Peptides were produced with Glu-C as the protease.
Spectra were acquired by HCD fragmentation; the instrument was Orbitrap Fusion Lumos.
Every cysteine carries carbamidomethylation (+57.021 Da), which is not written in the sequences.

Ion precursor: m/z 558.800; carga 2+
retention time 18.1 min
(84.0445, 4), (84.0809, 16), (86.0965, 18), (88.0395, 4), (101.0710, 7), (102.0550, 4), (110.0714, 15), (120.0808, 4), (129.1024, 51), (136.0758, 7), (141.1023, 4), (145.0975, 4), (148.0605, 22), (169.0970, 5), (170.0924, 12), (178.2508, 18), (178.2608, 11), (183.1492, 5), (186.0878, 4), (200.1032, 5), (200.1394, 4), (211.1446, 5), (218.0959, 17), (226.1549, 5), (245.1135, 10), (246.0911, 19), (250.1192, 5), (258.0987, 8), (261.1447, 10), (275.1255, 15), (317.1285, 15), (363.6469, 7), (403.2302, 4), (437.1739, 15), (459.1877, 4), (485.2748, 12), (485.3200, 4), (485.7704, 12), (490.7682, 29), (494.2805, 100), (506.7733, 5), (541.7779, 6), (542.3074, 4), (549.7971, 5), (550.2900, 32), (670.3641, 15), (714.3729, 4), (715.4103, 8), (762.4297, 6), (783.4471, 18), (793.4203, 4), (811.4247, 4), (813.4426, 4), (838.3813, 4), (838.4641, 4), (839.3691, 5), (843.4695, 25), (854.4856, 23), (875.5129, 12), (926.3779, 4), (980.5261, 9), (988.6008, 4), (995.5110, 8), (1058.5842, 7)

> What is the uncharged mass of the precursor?
Evaluating 2 × (m/z − 1.00728) gives 1115.585 Da.

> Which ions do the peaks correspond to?
148.0605 -> y1; 403.2302 -> y3; 246.0911 -> b2; 317.1285 -> b3; 714.3729 -> b6; 813.4426 -> b7; 485.2748 -> b8++; 542.3074 -> y4-NH3; 670.3641 -> y5-NH3; 783.4471 -> y6-NH3; 854.4856 -> y7-NH3; 218.0959 -> a2; 549.7971 -> precursor-H2O++; 550.2900 -> precursor-NH3++; 84.0445 -> imm E-H2O; 86.0965 -> imm L/I; 101.0710 -> imm Q; 102.0550 -> imm E

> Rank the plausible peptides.
1. NMALQRVRE (0.99)